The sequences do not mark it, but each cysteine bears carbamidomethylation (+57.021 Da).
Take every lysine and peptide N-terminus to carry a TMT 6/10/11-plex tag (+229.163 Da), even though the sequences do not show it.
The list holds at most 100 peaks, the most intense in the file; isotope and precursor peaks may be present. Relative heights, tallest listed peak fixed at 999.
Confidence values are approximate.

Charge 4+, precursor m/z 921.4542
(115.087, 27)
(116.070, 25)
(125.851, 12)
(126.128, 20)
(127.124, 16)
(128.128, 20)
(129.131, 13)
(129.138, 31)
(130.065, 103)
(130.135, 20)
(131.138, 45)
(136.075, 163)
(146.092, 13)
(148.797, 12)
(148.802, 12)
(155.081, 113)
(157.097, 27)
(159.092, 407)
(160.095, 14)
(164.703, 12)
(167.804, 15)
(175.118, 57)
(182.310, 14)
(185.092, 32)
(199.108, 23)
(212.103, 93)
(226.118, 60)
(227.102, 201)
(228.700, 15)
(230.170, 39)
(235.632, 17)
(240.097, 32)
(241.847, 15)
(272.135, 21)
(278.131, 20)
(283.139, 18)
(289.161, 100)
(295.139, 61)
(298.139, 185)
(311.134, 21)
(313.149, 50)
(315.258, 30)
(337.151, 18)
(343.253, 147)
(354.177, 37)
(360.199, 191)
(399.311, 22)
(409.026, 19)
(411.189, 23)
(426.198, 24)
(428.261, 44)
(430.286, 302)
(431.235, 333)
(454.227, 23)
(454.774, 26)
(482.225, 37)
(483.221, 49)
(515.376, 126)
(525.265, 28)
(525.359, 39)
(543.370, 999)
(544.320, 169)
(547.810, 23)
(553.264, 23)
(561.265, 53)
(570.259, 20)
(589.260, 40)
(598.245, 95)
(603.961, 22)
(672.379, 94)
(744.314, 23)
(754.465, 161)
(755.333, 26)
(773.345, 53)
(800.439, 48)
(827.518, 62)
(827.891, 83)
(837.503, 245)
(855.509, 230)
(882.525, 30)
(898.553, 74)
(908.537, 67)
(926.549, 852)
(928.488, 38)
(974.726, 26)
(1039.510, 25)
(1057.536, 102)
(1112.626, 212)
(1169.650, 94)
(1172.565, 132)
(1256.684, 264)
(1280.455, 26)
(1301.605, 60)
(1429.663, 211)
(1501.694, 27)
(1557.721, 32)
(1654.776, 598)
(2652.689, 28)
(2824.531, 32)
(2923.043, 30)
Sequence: LSLPNTAWGSPSPEAAGYPGAGAEDEQQQLAANR (confidence 99%)
Calculated mass: 3681.7862 Da
Cleavages seen: 23 of 33
Protein match: Protein MTSS 2 (MTSS2, Q765P7)
Stretches of unproven order: P4-N5, P11-Y18, G20-A21, G22-A23
Matched peaks: 175.118: y(1), 289.161: y(2), 360.199: y(3), 431.235: y(4), 544.320: y(5), 672.379: y(6), 800.439: y(7), 928.488: y(8), 1057.536: y(9), 1172.565: y(10), 1301.605: y(11), 1429.663: y(13), 1557.721: y(15), 1654.776: y(16), 827.891: y(16)++, 343.253: b(1), 430.286: b(2), 543.370: b(3), 754.465: b(5), 855.509: b(6), 926.549: b(7), 1112.626: b(8), 1169.650: b(9), 1256.684: b(10), 272.135: y(2)-NH3, 525.359: b(3)-H2O, 837.503: b(6)-H2O, 908.537: b(7)-H2O, 315.258: a(1), 515.376: a(3), 827.518: a(6), 898.553: a(7), 155.081: internal PG, 157.097: internal SP-CO, 185.092: internal SP, 199.108: internal PE-CO, 212.103: internal PN, 226.118: internal PGA, 227.102: internal PE, 283.139: internal PGAG, 295.139: internal PNT-H2O, 298.139: internal PEA, 313.149: internal PNT, 354.177: internal PGAGA, 411.189: internal PSPE, 426.198: internal PEAAG, 482.225: internal PSPEA, 483.221: internal PGAGAE, 553.264: internal PSPEAA, 589.260: internal PEAAGY, 136.075: imm. Y, 159.092: imm. W, 230.170: intact tag, 126.128: tag reporter, 127.124: tag reporter, 128.128: tag reporter, 129.131: tag reporter, 129.138: tag reporter, 130.135: tag reporter, 131.138: tag reporter, 160.095: imm. W isotope

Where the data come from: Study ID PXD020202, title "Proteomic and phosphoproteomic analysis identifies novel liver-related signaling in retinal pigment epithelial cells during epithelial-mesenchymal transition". Biological source: Homo sapiens. Experimental condition: strain: hiPSC-derived retinal pigment epithelium (from IMR-90 fibroblast iPSCs); material: cells. Peptides were generated by digestion with trypsin. Data acquired on Q Exactive. The software merged each recognised isotope cluster into one peak at charge 1.